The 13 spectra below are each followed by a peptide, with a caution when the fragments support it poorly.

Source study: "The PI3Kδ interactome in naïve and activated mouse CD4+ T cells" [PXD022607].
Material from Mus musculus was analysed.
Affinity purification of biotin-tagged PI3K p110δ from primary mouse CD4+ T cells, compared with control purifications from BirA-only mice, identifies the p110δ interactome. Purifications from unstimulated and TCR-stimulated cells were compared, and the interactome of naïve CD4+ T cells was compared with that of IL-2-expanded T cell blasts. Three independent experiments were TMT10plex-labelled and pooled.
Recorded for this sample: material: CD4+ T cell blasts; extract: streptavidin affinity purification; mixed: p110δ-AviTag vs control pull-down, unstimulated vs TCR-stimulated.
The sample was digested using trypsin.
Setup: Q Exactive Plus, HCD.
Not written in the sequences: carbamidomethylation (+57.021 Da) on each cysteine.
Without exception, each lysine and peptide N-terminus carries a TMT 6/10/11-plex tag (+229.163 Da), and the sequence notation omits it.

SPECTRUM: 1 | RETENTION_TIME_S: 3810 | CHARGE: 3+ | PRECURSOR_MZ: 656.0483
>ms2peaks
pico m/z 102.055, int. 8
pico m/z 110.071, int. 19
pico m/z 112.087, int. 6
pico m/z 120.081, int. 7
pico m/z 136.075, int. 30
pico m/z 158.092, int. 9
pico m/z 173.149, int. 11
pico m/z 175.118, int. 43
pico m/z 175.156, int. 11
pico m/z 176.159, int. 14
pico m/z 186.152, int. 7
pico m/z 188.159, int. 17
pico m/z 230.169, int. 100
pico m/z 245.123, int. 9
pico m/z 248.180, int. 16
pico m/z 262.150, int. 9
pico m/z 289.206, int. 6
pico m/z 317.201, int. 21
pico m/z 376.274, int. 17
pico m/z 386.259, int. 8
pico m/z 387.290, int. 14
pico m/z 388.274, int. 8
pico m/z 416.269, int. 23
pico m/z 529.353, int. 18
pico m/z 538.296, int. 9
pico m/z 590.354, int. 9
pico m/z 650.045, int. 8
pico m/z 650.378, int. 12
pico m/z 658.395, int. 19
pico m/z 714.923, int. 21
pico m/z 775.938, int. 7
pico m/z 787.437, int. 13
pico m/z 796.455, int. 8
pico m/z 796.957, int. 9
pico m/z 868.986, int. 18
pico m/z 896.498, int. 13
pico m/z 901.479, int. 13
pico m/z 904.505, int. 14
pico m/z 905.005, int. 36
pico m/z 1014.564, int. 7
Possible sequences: unassigned

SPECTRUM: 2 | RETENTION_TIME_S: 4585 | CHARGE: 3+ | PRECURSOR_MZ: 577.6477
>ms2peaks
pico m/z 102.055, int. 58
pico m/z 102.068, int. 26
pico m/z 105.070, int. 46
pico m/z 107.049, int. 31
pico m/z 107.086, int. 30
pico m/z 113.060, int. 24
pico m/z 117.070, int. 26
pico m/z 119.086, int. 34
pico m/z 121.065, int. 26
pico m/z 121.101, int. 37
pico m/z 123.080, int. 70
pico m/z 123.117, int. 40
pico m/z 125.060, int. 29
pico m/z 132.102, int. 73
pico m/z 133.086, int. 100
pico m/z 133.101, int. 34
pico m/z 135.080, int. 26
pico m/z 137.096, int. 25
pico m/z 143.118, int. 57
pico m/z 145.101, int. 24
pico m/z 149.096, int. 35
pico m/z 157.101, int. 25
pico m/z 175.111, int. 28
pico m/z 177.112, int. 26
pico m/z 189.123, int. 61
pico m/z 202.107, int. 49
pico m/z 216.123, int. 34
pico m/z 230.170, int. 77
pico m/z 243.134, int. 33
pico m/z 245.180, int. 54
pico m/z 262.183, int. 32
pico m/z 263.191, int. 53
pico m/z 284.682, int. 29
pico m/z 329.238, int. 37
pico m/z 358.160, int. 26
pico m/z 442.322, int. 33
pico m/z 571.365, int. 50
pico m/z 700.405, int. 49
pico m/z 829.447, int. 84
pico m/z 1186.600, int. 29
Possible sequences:
1. VLEEELEDLELGL via the M+1 peak 99%
Fragment annotation: immonium E (102.055) | y1 (132.102) | y2 (189.123) | whole tag (230.170) | b1 (329.238) | internal-LED (358.160) | b2 (442.322) | b3 (571.365) | b4 (700.405) | b5 (829.447) | b8 (1186.600)

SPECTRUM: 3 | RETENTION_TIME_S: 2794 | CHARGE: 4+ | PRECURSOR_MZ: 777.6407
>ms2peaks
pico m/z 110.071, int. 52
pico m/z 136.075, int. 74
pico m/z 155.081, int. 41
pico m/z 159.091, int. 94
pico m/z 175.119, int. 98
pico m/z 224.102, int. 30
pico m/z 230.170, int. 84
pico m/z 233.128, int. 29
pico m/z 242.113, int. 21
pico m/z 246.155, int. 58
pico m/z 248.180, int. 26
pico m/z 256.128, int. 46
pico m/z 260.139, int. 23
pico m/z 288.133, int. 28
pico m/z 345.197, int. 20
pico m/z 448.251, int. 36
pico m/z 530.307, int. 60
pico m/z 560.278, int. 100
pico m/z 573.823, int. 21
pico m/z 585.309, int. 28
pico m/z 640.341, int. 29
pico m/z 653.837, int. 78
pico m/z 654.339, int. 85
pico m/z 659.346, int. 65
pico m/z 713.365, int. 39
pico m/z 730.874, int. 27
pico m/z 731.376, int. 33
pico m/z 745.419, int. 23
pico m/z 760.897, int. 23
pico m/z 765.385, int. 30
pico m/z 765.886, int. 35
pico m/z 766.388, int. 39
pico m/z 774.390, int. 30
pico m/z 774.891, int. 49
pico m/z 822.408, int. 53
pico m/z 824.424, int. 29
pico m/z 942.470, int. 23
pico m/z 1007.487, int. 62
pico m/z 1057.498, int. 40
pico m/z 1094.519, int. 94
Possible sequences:
1. DLKEDSCPGSVSNTVDTQQHSSVR via the M+3 peak 95%
Fragment annotation: immonium H (110.071) | y1 (175.119) | internal-PGS-H2O (224.102) | whole tag (230.170) | internal-PGS (242.113) | b1 (345.197) | y4 (448.251) | b5(2+) (530.307) | b6(2+) (573.823) | y5 (585.309) | b7(2+) (653.837) | b7(2+)+i (654.339) | y6 (713.365) | b9(2+) (730.874) | b9(2+)+i (731.376) | b10-H2O(2+) (765.385) | b10-H2O(2+)+i (765.886) | b10-H2O(2+)+2i (766.388) | b10(2+) (774.390) | b10(2+)+i (774.891) | y8 (942.470) | y9 (1057.498)

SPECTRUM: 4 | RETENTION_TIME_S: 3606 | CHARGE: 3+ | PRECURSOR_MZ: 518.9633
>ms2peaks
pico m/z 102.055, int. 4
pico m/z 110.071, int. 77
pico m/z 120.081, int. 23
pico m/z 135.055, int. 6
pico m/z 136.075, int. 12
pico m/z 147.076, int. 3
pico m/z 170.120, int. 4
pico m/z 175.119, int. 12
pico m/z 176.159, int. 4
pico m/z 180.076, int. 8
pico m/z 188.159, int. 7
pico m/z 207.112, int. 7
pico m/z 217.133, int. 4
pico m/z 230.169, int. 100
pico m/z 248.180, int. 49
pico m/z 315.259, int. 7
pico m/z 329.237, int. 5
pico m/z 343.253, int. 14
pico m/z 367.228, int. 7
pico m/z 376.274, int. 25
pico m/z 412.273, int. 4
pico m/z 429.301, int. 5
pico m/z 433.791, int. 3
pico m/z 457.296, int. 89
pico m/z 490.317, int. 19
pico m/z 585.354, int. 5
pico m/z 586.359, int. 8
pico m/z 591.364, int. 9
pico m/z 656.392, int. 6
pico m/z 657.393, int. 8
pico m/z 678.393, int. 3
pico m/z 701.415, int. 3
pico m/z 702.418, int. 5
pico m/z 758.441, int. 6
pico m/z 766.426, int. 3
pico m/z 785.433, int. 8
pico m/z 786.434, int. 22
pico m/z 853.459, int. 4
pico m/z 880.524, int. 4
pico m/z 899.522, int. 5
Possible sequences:
1. INPFSSSTNK via the M+2 peak 99%
Fragment annotation: immonium F (120.081) | whole tag (230.169) | a1 (315.259) | b1 (343.253) | y1 (376.274) | a2 (429.301) | b2 (457.296) | y2 (490.317) | y3 (591.364) | y4 (678.393) | b4 (701.415) | b4+i (702.418)

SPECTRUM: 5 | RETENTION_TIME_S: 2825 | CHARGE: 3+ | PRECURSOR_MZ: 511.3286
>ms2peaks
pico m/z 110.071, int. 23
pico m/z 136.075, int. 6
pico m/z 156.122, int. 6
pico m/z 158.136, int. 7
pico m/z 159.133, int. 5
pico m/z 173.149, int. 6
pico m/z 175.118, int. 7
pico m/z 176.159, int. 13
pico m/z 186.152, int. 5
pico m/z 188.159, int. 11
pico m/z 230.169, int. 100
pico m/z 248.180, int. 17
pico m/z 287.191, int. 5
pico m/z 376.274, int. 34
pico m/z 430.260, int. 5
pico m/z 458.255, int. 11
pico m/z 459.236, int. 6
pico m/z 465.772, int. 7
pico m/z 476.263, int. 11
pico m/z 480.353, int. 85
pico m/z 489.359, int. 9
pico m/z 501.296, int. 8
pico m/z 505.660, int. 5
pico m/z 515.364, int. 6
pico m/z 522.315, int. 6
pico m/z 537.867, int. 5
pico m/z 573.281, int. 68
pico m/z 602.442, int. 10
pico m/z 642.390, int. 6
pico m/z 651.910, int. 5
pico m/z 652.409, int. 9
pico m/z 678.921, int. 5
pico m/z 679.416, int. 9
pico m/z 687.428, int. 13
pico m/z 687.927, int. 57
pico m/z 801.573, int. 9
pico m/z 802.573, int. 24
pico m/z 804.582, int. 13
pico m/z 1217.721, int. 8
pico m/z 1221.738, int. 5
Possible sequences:
1. GGNN(+0.98)KLIK 99%
Fragment annotation: whole tag (230.169) | b1 (287.191) | y1 (376.274) | a3 (430.260) | b3 (458.255) | b5(2+) (465.772) | y4(2+) (480.353) | y2 (489.359) | b6(2+) (522.315) | y5(2+) (537.867) | b4 (573.281) | y3 (602.442)

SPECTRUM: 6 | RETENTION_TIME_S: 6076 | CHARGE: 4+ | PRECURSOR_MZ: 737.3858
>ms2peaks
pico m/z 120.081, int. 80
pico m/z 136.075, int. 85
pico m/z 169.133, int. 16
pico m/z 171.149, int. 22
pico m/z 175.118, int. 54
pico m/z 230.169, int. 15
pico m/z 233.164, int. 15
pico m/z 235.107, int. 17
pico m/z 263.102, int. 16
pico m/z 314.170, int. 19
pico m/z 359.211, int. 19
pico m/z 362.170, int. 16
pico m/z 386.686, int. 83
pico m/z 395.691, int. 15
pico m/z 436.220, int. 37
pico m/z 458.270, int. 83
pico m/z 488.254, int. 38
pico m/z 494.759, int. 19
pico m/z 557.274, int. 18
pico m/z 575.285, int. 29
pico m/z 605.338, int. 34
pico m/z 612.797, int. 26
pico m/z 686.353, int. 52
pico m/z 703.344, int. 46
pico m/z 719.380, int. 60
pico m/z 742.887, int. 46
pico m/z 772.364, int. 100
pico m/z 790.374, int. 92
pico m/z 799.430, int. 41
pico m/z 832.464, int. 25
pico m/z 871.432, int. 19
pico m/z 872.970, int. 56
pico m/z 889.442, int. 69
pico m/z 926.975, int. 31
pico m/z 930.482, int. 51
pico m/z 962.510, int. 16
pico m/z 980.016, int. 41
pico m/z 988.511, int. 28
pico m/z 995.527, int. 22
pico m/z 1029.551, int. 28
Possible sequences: none found

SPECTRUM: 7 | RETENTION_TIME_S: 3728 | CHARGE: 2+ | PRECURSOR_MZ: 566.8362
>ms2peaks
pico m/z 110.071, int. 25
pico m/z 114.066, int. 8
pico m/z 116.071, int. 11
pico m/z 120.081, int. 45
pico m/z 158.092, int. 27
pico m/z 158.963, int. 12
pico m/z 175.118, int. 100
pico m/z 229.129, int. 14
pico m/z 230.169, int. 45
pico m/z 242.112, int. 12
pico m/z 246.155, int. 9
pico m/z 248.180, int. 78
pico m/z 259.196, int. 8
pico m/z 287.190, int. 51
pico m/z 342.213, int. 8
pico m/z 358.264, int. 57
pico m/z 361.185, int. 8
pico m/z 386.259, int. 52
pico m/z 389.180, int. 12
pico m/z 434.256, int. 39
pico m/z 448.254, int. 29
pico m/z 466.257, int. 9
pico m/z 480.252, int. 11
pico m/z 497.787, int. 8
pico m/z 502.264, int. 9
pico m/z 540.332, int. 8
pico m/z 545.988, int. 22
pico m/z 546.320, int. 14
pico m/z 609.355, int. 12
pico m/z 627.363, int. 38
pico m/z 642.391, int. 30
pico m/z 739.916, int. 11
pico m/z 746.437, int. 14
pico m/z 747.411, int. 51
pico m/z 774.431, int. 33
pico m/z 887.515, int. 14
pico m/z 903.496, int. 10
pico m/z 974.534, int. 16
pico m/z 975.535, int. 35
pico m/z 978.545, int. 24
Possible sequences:
1. GVPGSFLAR 99%
Fragment annotation: immonium F (120.081) | y1-NH3 (158.092) | y1 (175.118) | y2-NH3 (229.129) | whole tag (230.169) | internal-PGS (242.112) | y2 (246.155) | a1 (259.196) | b1 (287.190) | y3-NH3 (342.213) | a2 (358.264) | b2 (386.259) | internal-PGSF (389.180) | internal-PGSFL (502.264) | b4 (540.332) | b5-H2O (609.355) | b5 (627.363) | a6 (746.437) | y7 (747.411) | b6 (774.431) | b7 (887.515)

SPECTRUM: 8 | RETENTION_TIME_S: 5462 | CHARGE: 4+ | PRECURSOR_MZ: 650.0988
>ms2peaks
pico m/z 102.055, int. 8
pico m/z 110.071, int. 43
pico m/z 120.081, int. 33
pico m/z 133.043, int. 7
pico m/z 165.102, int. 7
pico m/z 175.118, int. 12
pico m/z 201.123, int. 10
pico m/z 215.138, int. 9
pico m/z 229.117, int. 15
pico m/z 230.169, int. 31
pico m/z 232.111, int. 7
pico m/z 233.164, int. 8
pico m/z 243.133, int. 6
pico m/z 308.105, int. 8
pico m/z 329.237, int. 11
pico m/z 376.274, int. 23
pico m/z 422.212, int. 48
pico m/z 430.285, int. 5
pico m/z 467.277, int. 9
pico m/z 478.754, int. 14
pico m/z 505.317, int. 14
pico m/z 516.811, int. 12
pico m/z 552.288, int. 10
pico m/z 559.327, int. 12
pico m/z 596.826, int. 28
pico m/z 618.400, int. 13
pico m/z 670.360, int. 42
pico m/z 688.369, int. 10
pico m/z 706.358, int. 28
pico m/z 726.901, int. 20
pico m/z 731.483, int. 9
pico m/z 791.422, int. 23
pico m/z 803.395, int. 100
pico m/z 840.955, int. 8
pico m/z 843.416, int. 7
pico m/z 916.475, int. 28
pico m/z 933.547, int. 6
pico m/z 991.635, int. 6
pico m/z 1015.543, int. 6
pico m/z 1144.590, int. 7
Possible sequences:
1. VTEEDIVELFCVCGALKR via the M+1 peak 99%
Fragment annotation: immonium E (102.055) | immonium F (120.081) | immonium C(cam) (133.043) | y1 (175.118) | internal-DI-CO (201.123) | internal-EL-CO (215.138) | internal-DI (229.117) | whole tag (230.169) | internal-EL (243.133) | internal-FC (308.105) | b1 (329.237) | b2 (430.285) | y6(2+) (467.277) | y7(2+) (516.811) | b3 (559.327) | y8(2+) (596.826) | y9(2+) (670.360) | b4 (688.369) | y10(2+) (726.901) | y11(2+) (791.422) | b5 (803.395) | y12(2+) (840.955) | b6 (916.475) | y6 (933.547) | b7 (1015.543) | b8 (1144.590)

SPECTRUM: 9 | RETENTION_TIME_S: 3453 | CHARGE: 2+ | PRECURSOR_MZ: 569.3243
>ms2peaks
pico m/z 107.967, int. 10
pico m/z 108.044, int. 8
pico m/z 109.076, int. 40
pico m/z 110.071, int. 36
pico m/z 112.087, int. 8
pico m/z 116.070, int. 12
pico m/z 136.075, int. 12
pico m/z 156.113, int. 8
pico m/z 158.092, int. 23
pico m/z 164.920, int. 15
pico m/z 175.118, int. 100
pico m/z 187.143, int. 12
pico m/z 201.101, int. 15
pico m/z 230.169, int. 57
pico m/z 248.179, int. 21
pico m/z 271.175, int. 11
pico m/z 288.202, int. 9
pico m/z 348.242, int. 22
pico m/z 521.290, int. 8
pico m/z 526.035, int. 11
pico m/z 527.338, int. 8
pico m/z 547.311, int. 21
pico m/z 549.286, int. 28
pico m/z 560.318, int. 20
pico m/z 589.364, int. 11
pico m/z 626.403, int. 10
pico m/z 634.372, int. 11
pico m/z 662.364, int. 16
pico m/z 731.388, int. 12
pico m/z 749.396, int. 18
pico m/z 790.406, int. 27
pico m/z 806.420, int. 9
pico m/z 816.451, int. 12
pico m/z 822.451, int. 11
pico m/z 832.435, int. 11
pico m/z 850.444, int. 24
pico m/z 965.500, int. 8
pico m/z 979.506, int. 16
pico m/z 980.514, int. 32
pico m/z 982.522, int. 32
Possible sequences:
1. TW(+31.99)LSTIR 90%
Fragment annotation: immonium R-NH3 (112.087) | y1-NH3 (158.092) | y1 (175.118) | whole tag (230.169) | y2-NH3 (271.175) | y2 (288.202) | a2 (521.290) | b2 (549.286) | prec-H2O(2+) (560.318) | y5 (589.364) | a3 (634.372) | b3 (662.364) | b4-H2O (731.388) | b4 (749.396) | y6-NH3 (790.406) | a5 (822.451) | b5-H2O (832.435) | b5 (850.444)

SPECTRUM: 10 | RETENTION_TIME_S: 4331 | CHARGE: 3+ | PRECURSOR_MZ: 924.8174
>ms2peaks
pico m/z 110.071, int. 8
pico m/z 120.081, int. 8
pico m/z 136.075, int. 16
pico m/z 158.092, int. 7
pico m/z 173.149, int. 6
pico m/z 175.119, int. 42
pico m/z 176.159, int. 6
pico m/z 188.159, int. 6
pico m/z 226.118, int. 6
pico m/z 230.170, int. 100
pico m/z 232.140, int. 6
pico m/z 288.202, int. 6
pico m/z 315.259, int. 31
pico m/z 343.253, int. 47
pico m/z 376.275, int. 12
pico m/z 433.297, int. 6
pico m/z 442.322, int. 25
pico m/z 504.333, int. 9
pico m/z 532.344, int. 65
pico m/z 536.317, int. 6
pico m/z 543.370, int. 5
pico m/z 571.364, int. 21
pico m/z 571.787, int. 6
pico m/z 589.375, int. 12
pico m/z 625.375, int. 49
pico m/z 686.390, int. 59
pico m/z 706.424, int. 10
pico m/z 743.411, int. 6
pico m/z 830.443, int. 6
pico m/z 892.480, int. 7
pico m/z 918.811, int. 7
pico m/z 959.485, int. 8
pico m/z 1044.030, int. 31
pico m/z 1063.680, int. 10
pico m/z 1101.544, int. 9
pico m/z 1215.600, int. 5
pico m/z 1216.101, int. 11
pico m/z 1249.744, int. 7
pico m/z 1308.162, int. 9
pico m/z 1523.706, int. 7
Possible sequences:
1. IVEN(+0.98)GSEQGTYDADKGIFTIR 99%
Fragment annotation: immonium F (120.081) | immonium Y (136.075) | y1-NH3 (158.092) | y1 (175.119) | whole tag (230.170) | y2 (288.202) | a1 (315.259) | b1 (343.253) | b2 (442.322) | y7(2+) (532.344) | y4 (536.317) | a3 (543.370) | b3 (571.364) | y9(2+) (625.375) | b4 (686.390) | y6 (706.424) | b5 (743.411) | b6 (830.443) | prec-H2O(3+) (918.811) | b7 (959.485) | y17(2+) (1044.030) | y7 (1063.680) | y18(2+) (1101.544) | y20(2+) (1215.600) | y20(2+)+i (1216.101) | y9 (1249.744) | b12 (1523.706)

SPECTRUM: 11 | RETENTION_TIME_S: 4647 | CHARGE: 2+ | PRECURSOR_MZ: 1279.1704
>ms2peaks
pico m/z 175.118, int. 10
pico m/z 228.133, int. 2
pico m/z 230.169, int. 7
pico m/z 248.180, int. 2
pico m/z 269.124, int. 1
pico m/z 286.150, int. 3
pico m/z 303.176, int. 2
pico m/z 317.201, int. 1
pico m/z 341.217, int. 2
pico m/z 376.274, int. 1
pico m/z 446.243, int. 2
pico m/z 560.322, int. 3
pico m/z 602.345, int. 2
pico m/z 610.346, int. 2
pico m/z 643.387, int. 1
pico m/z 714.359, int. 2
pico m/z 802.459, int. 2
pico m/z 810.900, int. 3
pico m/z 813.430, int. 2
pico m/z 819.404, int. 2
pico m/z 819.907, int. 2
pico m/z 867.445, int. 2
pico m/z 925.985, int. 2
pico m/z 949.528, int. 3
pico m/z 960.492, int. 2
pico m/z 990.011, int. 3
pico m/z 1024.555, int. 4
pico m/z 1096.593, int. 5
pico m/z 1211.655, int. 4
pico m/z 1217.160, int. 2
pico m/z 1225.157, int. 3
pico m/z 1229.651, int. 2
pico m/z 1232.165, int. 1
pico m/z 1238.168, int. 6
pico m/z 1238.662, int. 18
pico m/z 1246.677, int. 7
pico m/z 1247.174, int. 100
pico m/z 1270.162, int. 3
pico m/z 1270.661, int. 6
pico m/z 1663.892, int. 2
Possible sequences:
1. SEREVFFM(+15.99)NTQSIVQLVQR via the M+1 peak 85%
Fragment annotation: y1 (175.118) | whole tag (230.169) | y2-NH3 (286.150) | y2 (303.176) | b1 (317.201) | b2 (446.243) | b3 (602.345) | y5 (643.387) | b4-NH3 (714.359) | b5-NH3 (813.430) | b6-NH3 (960.492) | prec-CH4SO(2+) (1246.677) | prec-CH4SO(2+)+i (1247.174) | prec-NH3(2+) (1270.162) | prec-NH3(2+)+i (1270.661)

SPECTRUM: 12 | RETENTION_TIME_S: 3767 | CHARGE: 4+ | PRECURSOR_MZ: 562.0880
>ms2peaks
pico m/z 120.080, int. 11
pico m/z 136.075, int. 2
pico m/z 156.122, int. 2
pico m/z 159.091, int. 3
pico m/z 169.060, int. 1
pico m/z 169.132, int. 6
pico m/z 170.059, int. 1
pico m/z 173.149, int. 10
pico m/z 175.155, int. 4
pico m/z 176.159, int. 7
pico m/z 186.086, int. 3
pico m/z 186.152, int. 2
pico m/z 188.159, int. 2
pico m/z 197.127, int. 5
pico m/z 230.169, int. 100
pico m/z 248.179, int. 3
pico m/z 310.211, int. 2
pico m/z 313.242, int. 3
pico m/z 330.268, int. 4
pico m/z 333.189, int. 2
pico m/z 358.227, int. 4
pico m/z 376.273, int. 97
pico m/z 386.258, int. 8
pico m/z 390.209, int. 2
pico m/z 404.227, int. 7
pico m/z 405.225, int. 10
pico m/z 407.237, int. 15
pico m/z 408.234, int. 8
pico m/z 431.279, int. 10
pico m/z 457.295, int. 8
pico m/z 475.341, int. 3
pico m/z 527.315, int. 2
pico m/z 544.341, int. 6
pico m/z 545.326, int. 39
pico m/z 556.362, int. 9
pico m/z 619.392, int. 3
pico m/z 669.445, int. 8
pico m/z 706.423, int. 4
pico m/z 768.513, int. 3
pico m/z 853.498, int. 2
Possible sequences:
1. QVVLVGQEPVLFSGSVK via the M+1 peak 98%
Fragment annotation: immonium F (120.080) | whole tag (230.169) | internal-PVL (310.211) | b1 (358.227) | y1 (376.273) | b2 (457.295) | y2 (475.341) | b3 (556.362) | y4 (619.392) | b4 (669.445) | y5 (706.423) | b5 (768.513) | y6 (853.498)

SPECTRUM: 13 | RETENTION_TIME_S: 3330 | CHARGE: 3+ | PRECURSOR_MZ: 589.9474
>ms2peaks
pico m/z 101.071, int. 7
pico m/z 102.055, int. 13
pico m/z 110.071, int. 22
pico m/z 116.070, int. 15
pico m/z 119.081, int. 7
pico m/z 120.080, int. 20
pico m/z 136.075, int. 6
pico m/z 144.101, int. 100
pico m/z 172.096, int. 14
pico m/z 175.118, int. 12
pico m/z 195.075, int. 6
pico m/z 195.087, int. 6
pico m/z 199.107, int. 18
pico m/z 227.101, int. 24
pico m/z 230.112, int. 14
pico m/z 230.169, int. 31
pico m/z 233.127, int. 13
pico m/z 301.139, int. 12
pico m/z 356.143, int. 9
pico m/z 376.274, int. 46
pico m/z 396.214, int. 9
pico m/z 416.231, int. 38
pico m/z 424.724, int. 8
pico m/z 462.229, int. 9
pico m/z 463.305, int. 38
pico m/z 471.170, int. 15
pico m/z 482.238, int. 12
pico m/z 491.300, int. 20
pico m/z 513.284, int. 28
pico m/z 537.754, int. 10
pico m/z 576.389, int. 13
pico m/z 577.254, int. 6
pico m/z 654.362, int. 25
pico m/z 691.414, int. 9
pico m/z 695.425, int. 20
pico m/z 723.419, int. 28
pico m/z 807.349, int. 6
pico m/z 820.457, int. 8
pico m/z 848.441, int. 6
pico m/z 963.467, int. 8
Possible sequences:
1. WM(+15.99)DEAQALDTADR via the M+1 peak 50%
2. W(+15.99)MDEAQALDTADR via the M+1 peak 5%
Fragment annotation, taking the likeliest candidate: immonium Q (101.071) | immonium E (102.055) | y1 (175.118) | whole tag (230.169) | y4 (462.229) | y5 (577.254) | b4 (807.349)